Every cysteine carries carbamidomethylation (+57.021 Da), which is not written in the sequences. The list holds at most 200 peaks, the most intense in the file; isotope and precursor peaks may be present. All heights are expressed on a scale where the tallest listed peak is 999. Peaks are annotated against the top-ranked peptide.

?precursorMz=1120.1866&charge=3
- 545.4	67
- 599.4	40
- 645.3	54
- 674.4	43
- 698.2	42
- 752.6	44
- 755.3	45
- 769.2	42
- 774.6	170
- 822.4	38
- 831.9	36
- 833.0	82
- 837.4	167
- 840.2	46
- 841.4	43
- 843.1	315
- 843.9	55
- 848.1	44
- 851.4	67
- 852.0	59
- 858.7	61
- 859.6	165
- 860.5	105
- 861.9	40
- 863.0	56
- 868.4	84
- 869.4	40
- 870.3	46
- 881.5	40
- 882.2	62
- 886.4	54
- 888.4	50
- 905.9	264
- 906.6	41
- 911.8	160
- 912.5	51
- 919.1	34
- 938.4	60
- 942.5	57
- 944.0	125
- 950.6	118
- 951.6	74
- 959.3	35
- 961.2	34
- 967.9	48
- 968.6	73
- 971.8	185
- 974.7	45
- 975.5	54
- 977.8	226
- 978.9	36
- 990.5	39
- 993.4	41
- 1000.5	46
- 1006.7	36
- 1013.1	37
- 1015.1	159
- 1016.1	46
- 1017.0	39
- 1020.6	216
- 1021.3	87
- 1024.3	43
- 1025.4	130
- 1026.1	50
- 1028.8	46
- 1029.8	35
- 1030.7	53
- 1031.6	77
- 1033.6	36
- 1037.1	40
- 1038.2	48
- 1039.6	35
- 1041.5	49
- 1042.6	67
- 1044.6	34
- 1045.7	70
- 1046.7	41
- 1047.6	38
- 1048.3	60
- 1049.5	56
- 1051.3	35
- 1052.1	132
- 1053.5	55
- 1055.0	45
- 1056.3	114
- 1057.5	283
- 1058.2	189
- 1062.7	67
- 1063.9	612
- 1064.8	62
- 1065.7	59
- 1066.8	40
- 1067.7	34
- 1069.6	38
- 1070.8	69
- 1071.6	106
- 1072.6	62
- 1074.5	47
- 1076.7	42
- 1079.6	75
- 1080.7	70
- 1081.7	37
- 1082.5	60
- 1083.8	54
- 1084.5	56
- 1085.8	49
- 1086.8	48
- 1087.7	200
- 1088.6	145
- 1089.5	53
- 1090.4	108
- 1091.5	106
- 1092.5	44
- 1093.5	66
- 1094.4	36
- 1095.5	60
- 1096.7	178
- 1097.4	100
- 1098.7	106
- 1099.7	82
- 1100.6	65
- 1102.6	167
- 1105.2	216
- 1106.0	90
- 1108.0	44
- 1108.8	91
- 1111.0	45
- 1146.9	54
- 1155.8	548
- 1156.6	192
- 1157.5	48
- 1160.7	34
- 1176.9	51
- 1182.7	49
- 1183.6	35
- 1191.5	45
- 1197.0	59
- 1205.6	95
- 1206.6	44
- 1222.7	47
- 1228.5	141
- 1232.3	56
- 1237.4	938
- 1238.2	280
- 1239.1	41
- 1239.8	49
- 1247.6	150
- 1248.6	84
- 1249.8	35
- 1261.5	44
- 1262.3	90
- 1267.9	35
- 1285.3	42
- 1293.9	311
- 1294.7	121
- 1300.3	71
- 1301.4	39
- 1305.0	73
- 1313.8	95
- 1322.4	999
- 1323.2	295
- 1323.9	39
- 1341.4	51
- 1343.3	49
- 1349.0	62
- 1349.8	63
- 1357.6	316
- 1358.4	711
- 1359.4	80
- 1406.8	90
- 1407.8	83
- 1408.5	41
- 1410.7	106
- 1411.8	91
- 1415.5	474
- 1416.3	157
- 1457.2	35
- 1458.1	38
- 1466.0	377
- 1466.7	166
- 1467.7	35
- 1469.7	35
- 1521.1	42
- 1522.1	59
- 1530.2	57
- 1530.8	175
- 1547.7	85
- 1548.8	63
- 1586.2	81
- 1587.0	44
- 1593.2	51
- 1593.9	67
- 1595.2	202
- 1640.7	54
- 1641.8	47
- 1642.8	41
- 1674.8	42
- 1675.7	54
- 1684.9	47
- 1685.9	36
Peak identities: {"545.4": "y5", "674.4": "y6 +E", "837.4": "y7 +Y", "950.6": "y8 +L", "1087.7": "y9 +H", "1247.6": "y10 +C", "1410.7": "y11 +Y", "1547.7": "y12 +H", "774.6": "y12^2+", "843.1": "y13^2+ +H", "911.8": "y14^2+ +H", "1025.4": "y16^2+ +NL", "1105.2": "y17^2+ +C", "1155.8": "y18^2+ +T", "1237.4": "y19^2+ +Y", "1293.9": "y20^2+ +L", "1322.4": "y21^2+ +G", "1357.6": "y22^2+ +A", "1415.5": "y23^2+ +D", "944.0": "y23^3+", "1466.0": "y24^2+ +T", "1020.6": "y25^3+ +E", "1595.2": "y26^2+ +E", "1063.9": "y26^3+", "645.3": "b6", "886.4": "b9 +AGL", "1674.8": "b15", "868.4": "b9-H2O", "869.4": "b9-H2O 13C", "951.6": "y8 13C", "1088.6": "y9 13C", "1248.6": "y10 13C", "1411.8": "y11 13C", "1548.8": "y12 13C", "1675.7": "b15 13C"}
Peptide: AVEETDAGLYTCNLHHHYCHLYESLAVR [0.99]
Modifications: only the fixed ones | Formula: C146H216N42O46S2 | Precursor error: +2.5 ppm | Taxon: Homo sapiens | Observed mass: 3357.538 Da | Stretches of unproven order: A1-V2, N13-L14, S24-R28

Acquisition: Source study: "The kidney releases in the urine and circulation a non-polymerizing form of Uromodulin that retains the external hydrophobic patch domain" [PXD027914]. Source organism: Homo sapiens. Sample details: method: Orbitrap Fusion Lumos, trypsin digest, CID. Peptides were produced with trypsin as the protease. MS/MS fragmentation: CID. Expect fragment mass errors of up to 0.5 m/z.